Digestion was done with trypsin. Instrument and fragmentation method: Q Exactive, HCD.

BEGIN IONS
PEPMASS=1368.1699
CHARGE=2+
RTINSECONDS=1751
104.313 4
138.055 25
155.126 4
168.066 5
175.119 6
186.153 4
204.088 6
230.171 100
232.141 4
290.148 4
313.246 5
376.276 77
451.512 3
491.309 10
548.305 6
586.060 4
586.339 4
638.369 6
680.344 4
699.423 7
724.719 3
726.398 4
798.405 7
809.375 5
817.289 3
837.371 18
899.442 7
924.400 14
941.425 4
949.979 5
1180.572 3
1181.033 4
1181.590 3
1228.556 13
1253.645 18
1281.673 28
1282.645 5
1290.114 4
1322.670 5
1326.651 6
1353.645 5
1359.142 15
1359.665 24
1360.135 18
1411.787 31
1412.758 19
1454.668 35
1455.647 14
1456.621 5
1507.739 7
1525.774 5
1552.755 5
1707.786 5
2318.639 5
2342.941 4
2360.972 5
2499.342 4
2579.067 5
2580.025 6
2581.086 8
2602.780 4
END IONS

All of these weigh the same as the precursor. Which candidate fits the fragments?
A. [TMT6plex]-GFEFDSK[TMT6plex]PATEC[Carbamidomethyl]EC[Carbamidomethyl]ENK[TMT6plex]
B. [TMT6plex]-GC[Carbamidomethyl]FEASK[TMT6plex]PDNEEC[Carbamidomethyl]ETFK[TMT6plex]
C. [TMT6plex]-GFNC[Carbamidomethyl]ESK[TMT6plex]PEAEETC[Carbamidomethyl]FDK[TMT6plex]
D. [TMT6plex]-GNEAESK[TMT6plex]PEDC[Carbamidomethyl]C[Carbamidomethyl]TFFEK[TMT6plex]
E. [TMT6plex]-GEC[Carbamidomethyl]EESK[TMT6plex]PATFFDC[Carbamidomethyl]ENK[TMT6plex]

C, that is, [TMT6plex]-GFNC[Carbamidomethyl]ESK[TMT6plex]PEAEETC[Carbamidomethyl]FDK[TMT6plex]. The counts of b and y ions that match are 1 for A, 1 for B, 13 for C, 1 for D and 1 for E.

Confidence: 99%
Interpreted peaks: 376.276 is y1 +K[TMT6plex] | 491.309 is y2 +D | 638.369 is y3 +F | 798.405 is y4 +C[Carbamidomethyl] | 899.442 is y5 +T | 1228.556 is y8 +AEE | 1454.668 is y10 +PE | 949.979 is y12++ +SK[TMT6plex] | 548.305 is b3 +[TMT6plex]-GFN | 837.371 is b5 +C[Carbamidomethyl]E | 924.400 is b6 +S | 1281.673 is b7 +K[TMT6plex] | 1507.739 is b9 +PE | 809.375 is a5 | 1359.142 is parent-H2O++ | 1359.665 is parent-NH3++ | 230.171 is intact tag